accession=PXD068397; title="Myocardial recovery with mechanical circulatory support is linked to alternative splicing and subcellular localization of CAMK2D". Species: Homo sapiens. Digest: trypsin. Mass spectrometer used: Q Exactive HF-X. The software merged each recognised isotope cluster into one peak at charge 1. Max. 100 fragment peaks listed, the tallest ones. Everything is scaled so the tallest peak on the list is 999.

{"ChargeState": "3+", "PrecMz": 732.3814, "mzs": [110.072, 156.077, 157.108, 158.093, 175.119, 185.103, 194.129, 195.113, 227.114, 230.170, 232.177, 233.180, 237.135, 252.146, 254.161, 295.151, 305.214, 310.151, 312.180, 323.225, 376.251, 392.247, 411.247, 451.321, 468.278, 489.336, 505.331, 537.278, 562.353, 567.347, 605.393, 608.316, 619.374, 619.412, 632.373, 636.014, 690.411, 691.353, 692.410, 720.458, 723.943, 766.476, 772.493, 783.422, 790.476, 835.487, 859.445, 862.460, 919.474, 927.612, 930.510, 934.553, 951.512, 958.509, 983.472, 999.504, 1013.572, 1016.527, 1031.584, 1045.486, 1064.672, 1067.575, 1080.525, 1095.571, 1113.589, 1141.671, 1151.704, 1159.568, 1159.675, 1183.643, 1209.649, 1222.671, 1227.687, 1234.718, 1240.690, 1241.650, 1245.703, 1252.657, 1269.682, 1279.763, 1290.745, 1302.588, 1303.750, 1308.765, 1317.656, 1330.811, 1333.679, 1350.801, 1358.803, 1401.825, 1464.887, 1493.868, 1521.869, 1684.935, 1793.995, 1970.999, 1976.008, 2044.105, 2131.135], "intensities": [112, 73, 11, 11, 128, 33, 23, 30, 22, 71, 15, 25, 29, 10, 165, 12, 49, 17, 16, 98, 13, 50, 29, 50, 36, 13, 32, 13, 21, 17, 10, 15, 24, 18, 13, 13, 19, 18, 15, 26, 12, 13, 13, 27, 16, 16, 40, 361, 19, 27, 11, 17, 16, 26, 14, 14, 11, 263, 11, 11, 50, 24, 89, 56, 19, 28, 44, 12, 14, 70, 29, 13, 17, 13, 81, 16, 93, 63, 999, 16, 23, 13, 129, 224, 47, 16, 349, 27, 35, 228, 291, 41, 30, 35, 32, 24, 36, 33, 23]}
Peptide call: [TMTpro]-SLGGAGDPRPPQAM[Oxidation]EVHR (confidence 0.90) or [TMTpro]-SLGGAGDPRPP[Oxidation]QAMEVHR (confidence 0.10)
The fragments leave the site open.
Modified residues: a TMTpro tag on the N-terminus and oxidation on M14 | Elemental formula: C86[13C]7H152N28[15N]2O29S | Precursor mass error: -0.6 ppm | Share of listed intensity explained: 46% | Bonds covered: 11 of 17
Peak identities (top candidate):
| m/z | ion |
|---|---|
| 1269.68 | y11-CH4SO |
| 862.46 | b7 |
| 1333.68 | y11 |
| 1016.53 | y9-CH4SO |
| 175.12 | y1 |
| 110.07 | immonium H |
| 1080.53 | y9 |
| 392.25 | b1 |
| 305.21 | tag ion |
| 505.33 | b2 |
| 411.25 | y3 |
| 619.37 | b4 |
| 562.35 | b3 |
| 919.47 | y8-CH4SO |
| 690.41 | b5 |
| 312.18 | y2 |
| 983.47 | y8 |
| 295.15 | y2-NH3 |
| 157.11 | y1-H2O |
| 158.09 | y1-NH3 |